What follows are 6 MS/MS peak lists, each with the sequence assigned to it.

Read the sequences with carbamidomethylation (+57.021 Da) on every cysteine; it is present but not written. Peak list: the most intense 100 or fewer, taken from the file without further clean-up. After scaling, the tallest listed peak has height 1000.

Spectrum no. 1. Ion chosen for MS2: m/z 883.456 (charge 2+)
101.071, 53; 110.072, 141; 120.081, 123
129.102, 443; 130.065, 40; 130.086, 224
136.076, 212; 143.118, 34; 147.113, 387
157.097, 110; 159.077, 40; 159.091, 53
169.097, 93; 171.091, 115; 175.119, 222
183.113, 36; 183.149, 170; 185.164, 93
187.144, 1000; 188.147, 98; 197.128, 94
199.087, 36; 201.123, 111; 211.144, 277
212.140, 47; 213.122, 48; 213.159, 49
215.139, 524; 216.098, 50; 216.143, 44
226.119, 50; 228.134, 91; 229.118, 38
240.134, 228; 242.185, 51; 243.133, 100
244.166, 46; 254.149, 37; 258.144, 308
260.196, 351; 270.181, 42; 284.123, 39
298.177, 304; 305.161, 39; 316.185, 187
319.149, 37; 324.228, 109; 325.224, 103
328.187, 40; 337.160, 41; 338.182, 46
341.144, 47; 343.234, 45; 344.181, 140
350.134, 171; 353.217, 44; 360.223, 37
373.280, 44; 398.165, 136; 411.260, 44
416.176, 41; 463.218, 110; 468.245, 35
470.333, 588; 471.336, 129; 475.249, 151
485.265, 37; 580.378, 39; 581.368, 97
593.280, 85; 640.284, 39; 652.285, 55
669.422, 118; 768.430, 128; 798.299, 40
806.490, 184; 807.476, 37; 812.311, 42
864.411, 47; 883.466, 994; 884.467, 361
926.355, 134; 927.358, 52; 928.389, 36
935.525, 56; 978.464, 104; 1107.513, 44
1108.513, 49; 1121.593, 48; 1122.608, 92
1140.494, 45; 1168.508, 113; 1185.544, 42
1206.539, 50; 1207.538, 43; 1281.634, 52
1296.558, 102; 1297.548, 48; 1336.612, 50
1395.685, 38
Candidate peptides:
1) VGTLNCWEHAQPLLK, secure, 99%
From protein: Arylacetonitrilase (B23G1.100, V5IPE4)
Peak identities:
immonium Q: 101.071
immonium H: 110.072
a2+: 129.102
y1-NH3+: 130.086
y1+: 147.113
b2+: 157.097
immonium W: 159.091
b3-H2O+: 240.134
y2-H2O+: 242.185
b3+: 258.144
y2+: 260.196
internal PLL: 324.228
internal HAQ: 337.160
b4-H2O+: 353.217
y3+: 373.280
b5-NH3+: 468.245
y4+: 470.333
y4+ M+1: 471.336
b5+: 485.265
y5-NH3+: 581.368
b11-NH3++: 640.284
y6+: 669.422
y7+: 806.490
y8+: 935.525
y9+: 1121.593
b10+: 1168.508
y10+: 1281.634
b11+: 1296.558
y11+: 1395.685

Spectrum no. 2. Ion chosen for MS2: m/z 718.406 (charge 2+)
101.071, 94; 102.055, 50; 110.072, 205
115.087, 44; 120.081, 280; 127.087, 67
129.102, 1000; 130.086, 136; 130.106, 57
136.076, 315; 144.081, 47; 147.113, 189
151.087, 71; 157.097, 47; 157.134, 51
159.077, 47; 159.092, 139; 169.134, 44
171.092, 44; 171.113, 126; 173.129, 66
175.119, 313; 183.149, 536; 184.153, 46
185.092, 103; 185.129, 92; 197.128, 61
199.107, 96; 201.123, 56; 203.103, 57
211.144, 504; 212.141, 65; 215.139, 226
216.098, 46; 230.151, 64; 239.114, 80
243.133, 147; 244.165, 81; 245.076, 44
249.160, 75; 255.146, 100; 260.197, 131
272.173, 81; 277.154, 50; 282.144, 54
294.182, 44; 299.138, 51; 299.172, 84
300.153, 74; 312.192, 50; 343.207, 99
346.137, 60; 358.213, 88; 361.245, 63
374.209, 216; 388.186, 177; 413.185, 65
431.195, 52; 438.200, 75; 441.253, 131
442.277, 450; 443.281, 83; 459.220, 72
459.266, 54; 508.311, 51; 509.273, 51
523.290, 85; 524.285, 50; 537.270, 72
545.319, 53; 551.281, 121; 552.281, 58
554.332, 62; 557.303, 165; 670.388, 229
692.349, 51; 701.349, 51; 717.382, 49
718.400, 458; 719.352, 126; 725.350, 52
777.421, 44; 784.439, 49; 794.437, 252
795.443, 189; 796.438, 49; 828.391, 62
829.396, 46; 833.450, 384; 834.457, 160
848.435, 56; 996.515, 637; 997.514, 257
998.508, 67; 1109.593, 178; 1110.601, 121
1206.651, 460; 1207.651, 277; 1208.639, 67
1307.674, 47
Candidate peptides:
1) KTPLYYIDVAPR, probable, 90%
From protein: Glycogen debranching enzyme (NCU00743, Q7SED5)
Peak identities:
immonium Y: 136.076
y1+: 175.119
b2-H2O+: 212.141
b2+: 230.151
y2-NH3+: 255.146
y2+: 272.173
internal TPL-H2O: 294.182
internal TPL: 312.192
y3+: 343.207
internal PLY: 374.209
y4+: 442.277
y4+ M+1: 443.281
internal PLYY: 537.270
y5+: 557.303
y6+: 670.388
p++: 718.400
y7+: 833.450
y7+ M+1: 834.457
y8+: 996.515
y8+ M+1: 997.514
y9+: 1109.593
y9+ M+1: 1110.601
y10+: 1206.651
y10+ M+1: 1207.651

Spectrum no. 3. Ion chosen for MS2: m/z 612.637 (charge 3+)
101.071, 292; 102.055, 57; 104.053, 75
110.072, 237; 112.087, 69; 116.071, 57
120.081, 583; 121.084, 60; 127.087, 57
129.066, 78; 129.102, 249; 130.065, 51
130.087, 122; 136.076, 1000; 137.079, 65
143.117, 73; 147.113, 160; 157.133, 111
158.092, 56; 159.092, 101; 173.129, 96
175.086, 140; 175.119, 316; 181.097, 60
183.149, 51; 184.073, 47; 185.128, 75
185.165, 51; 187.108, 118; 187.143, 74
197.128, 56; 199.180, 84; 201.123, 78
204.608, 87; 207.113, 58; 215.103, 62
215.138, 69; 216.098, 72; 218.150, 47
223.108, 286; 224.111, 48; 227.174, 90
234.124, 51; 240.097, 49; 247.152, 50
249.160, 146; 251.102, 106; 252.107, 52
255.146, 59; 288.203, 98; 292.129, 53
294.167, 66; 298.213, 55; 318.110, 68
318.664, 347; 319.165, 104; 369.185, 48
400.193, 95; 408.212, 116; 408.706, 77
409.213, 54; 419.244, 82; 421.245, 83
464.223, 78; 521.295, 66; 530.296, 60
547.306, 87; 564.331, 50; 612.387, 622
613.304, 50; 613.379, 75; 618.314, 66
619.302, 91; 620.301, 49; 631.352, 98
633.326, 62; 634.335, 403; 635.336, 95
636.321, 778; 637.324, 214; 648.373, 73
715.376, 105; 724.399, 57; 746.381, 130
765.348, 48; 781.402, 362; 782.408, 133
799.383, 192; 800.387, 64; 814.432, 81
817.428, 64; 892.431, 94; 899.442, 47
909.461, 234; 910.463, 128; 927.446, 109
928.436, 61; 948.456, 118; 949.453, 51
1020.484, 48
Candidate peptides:
1) RHNLDYQQFSQMLR, secure, 99%
From protein: Mitochondrial aspartate-glutamate transporter AGC1 (NCU01241, Q1K816)
Peak identities:
immonium Q: 101.071
immonium M: 104.053
immonium H: 110.072
immonium R-NH3: 112.087
immonium F: 120.081
immonium F M+1: 121.084
immonium Y: 136.076
immonium Y M+1: 137.079
y1-NH3+: 158.092
y1+: 175.119
b3++: 204.608
internal SQ: 216.098
internal HN: 252.107
y2+: 288.203
internal YQ: 292.129
b2+: 294.167
b5++: 318.664
b5++ M+1: 319.165
b6++: 400.193
b3+: 408.212
b3+ M+1: 409.213
y3+: 419.244
b7++: 464.223
b4+: 521.295
y4+: 547.306
b5-H2O+: 618.314
y5+: 634.335
y5+ M+1: 635.336
b5+: 636.321
b5+ M+1: 637.324
y6+: 781.402
y6+ M+1: 782.408
b6+: 799.383
b6+ M+1: 800.387
y7-NH3+: 892.431
a7+: 899.442
y7+: 909.461
y7+ M+1: 910.463
b7+: 927.446
y8-NH3+: 1020.484

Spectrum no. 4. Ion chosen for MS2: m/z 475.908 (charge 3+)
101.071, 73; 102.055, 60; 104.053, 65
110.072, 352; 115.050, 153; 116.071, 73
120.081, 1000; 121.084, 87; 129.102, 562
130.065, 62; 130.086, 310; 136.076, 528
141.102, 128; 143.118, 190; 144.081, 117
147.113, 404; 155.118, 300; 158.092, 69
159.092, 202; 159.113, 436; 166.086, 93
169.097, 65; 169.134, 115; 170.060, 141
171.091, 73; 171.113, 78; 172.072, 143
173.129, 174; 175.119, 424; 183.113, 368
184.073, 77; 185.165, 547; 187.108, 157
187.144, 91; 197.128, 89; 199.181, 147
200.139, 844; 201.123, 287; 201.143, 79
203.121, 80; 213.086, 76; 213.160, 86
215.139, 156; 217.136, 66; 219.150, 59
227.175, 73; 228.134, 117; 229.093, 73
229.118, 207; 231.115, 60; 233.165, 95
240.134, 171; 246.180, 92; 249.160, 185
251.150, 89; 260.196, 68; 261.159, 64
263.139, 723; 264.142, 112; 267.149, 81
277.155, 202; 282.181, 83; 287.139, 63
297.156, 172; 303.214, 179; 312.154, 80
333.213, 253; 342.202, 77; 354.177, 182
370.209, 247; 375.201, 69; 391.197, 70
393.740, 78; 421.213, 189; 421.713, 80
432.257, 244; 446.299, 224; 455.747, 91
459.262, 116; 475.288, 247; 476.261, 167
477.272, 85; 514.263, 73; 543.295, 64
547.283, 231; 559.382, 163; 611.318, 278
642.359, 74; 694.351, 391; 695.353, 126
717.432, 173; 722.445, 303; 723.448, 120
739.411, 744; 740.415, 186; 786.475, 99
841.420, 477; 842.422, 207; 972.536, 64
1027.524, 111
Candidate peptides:
1) GGNGISVFFDEKR, secure, 99%
From protein: Nuclease S1 (NCU09194, Q1K6E5)
Peak identities:
immonium E: 102.055
b2+: 115.050
immonium F: 120.081
immonium F M+1: 121.084
y1-NH3+: 158.092
y1+: 175.119
b3+: 229.093
y2+: 303.214
y6++: 421.213
y6++ M+1: 421.713
y3+: 432.257
y8++: 514.263
y4+: 547.283
y5+: 694.351
y5+ M+1: 695.353
y6+: 841.420
y6+ M+1: 842.422
y8+: 1027.524

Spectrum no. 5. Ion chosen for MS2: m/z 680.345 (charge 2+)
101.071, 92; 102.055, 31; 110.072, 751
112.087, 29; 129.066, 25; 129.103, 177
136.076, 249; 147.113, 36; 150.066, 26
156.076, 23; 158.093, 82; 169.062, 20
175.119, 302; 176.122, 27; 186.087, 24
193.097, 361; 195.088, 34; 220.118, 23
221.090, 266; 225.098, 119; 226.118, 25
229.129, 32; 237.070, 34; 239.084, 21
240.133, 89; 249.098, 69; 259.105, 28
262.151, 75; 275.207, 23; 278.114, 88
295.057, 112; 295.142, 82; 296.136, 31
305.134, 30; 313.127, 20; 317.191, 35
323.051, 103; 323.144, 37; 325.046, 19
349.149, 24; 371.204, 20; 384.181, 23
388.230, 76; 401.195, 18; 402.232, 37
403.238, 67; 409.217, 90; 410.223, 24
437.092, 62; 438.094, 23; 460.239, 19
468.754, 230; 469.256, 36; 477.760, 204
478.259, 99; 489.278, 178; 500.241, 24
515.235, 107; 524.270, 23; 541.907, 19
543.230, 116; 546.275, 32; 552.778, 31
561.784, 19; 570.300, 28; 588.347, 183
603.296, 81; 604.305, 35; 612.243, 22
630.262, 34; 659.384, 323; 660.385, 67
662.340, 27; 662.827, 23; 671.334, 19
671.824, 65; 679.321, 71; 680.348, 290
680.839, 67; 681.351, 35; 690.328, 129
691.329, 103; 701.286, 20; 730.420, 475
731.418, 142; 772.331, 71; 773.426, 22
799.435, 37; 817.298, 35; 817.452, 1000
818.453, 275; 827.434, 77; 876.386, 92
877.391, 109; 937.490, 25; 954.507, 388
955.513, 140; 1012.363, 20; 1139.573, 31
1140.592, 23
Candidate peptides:
1) GYGQHSAAVTAAAR, secure, 99%
From protein: Serine/threonine-protein kinase (camk-4, V5IPS5)
Peak identities:
immonium Q: 101.071
immonium H: 110.072
immonium R-NH3: 112.087
immonium Y: 136.076
y1-NH3+: 158.093
y1+: 175.119
y1+ M+1: 176.122
internal GQ: 186.087
a2+: 193.097
b2+: 221.090
internal HS: 225.098
y2-NH3+: 229.129
b3+: 278.114
internal HSA: 296.136
y3+: 317.191
internal GQH: 323.144
internal YGQ: 349.149
y4-NH3+: 371.204
y4+: 388.230
y10-H2O++: 468.754
y10-H2O++ M+1: 469.256
y10++: 477.760
y10++ M+1: 478.259
y5+: 489.278
a5+: 515.235
b5+: 543.230
y12-NH3++: 561.784
y12++: 570.300
y6+: 588.347
b6+: 630.262
y7+: 659.384
y7+ M+1: 660.385
p-H2O++: 671.334
p-NH3++: 671.824
y8+: 730.420
y8+ M+1: 731.418
b8+: 772.331
y9-H2O+: 799.435
y9+: 817.452
y9+ M+1: 818.453
y10-NH3+: 937.490
y10+: 954.507
y10+ M+1: 955.513

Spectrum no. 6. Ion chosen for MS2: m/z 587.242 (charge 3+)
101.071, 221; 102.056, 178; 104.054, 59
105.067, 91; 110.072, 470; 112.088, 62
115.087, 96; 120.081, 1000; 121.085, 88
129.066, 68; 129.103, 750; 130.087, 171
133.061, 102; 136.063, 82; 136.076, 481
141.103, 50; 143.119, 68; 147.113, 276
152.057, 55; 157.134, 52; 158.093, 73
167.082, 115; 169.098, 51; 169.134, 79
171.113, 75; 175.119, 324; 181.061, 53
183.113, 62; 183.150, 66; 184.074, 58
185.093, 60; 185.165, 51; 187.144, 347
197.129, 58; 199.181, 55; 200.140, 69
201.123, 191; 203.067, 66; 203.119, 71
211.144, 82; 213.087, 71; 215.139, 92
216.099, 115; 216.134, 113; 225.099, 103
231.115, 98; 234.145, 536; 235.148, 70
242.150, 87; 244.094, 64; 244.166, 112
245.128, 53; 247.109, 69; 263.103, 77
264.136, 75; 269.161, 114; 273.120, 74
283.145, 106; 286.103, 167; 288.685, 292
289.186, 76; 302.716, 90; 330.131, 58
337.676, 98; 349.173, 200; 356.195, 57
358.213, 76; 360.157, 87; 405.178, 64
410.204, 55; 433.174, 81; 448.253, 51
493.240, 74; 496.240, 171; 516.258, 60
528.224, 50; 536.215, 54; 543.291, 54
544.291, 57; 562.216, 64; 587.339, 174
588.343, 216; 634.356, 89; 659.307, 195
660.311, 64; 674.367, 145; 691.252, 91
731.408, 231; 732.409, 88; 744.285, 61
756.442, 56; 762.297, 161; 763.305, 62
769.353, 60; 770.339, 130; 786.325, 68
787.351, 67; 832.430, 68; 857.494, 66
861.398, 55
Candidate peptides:
1) SDT[Phospho]FEEALQYFDSK, probable, 85%
2) S[Phospho]DTFEEALQYFDSK, outside chance, 15%
From protein: KH domain-containing protein (NCU05266, Q7S859)
Peak identities, taking the likeliest candidate:
immonium Q: 101.071
immonium E: 102.056
immonium F: 120.081
immonium F M+1: 121.085
y1-H2O+: 129.103
y1-NH3+: 130.087
immonium Y: 136.076
y1+: 147.113
b2+: 203.067
y2-H2O+: 216.134
y2+: 234.145
y2+ M+1: 235.148
b3-H3PO4+: 286.103
internal EEA: 330.131
y3+: 349.173
b4-H3PO4+: 433.174
y4+: 496.240
b5-H3PO4+: 562.216
y5+: 659.307
y5+ M+1: 660.311
b6-H3PO4+: 691.252
b7-H3PO4+: 762.297
b7-H3PO4+ M+1: 763.305
y6-H2O+: 769.353
y6-NH3+: 770.339

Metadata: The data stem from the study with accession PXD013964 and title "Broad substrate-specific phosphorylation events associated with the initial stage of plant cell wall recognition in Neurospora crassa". Origin (species): Neurospora crassa. The peptides come from proteins digested with trypsin. The peptides were measured on Q Exactive.